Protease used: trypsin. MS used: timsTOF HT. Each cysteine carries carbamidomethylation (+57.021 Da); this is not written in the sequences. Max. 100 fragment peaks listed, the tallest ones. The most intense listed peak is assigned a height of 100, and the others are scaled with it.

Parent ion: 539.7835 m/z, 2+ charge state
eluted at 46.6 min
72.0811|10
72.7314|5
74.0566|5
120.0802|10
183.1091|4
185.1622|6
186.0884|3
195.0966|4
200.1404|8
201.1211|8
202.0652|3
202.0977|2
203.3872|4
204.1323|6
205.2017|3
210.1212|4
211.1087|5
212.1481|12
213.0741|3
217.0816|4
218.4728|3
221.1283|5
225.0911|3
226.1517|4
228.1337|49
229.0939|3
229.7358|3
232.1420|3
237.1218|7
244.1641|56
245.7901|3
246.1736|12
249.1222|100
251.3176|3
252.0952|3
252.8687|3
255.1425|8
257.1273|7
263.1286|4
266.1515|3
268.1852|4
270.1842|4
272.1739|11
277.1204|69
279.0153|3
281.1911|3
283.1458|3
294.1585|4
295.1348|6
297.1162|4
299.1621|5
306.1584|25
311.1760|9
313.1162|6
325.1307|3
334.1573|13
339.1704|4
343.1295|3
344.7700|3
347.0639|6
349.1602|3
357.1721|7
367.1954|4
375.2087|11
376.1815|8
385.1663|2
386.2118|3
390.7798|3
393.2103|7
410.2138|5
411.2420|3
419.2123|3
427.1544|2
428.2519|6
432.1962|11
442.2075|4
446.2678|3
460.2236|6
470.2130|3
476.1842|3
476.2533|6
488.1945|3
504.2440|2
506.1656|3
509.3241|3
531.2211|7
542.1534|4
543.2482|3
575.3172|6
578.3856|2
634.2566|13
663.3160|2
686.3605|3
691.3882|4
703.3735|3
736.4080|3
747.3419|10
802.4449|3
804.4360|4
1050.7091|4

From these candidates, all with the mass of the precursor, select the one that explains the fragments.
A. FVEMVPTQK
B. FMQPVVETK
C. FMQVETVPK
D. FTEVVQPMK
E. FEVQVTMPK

(E)

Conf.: 99%
Fragment assignments:
- 244.1641: y2
- 375.2087: y3
- 476.2533: y4
- 575.3172: y5
- 703.3735: y6
- 802.4449: y7
- 277.1204: b2
- 376.1815: b3
- 504.2440: b4
- 226.1517: y2-H2O
- 393.2103: y7-NH3++
- 686.3605: b6-H2O
- 249.1222: a2
- 357.1721: int. EVQ
- 460.2236: int. QVTM
- 72.0811: imm. V
- 120.0802: imm. F